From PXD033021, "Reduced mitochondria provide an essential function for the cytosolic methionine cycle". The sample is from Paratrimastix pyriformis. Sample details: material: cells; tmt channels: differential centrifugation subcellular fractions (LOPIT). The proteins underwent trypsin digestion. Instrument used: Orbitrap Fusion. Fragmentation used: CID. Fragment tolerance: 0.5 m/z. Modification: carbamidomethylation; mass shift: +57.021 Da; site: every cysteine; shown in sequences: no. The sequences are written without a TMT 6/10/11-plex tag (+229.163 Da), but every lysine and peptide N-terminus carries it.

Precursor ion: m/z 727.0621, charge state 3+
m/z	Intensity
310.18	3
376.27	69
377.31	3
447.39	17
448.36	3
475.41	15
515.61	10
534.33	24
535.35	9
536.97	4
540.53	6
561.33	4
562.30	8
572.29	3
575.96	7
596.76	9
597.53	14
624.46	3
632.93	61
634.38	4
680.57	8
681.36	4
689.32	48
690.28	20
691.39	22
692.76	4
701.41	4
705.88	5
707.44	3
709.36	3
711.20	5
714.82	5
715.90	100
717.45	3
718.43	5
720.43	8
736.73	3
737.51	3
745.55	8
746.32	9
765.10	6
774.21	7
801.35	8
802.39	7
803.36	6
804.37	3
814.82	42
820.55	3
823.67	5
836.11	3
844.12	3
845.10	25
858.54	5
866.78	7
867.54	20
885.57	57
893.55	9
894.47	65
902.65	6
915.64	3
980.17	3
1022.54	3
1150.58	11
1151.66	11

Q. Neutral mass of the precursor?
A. Neutral mass = 3 × (m/z − 1.00728) = 2178.164 Da.

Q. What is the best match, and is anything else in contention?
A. MCCLEVGAPLVSVSAK (confidence 99%)

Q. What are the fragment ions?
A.
376.27 → y1
447.39 → y2
534.33 → y3
720.43 → y5
515.61 → y8(2+)
1022.54 → b6
1150.58 → b8
624.46 → b9(2+)
801.35 → y6-H2O
893.55 → b15-H2O(2+)
377.31 → y1 isotope
448.36 → y2 isotope
535.35 → y3 isotope

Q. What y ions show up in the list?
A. y1, y2, y3, y5 and y8.

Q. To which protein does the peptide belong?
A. Dynein light intermediate chain (PAPYR_3494, A0ABQ8UMP4), residues 259 to 274.